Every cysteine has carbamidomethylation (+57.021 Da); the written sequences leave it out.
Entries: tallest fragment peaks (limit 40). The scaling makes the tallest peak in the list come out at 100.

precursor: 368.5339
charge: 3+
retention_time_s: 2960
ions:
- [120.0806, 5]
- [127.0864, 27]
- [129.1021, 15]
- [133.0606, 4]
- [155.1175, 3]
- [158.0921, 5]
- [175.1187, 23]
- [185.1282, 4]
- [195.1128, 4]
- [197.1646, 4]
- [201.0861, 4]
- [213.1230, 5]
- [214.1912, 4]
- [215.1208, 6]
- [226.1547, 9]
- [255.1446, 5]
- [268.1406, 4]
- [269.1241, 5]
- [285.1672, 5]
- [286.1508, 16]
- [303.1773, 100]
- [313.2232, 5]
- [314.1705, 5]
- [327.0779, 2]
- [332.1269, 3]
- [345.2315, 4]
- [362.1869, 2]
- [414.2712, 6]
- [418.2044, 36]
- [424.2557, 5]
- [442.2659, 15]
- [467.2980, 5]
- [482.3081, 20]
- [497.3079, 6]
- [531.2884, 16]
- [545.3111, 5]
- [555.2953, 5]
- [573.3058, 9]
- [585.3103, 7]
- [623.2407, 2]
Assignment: KLAEMLDQR (confidence 99%)
Modified residues: none
Elemental formula: C46H82N14O15S
Monoisotopic mass: 1102.5805 Da
Precursor mass error: -0.6 ppm
Matched intensity: 67%
Residues whose order the peaks leave open: K1-A3
Fragment annotation: 158.0921 is y1-NH3+ | 175.1187 is y1+ | 185.1282 is int. LA | 201.0861 is int. AE | 213.1230 is b4-NH3++ | 214.1912 is a2+ | 285.1672 is y2-H2O+ | 286.1508 is y2-NH3+ | 303.1773 is y2+ | 313.2232 is b3+ | 314.1705 is int. LAE | 332.1269 is int. AEM | 414.2712 is a4+ | 418.2044 is y3+ | 424.2557 is b4-H2O+ | 442.2659 is b4+ | 531.2884 is y4+ | 545.3111 is a5+ | 555.2953 is b5-H2O+ | 573.3058 is b5+

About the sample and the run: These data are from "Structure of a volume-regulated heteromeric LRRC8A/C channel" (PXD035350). Organisms in this study: Homo sapiens and Mus musculus. enzyme=trypsin. Measurements were performed with Orbitrap Exploris 480 as the instrument.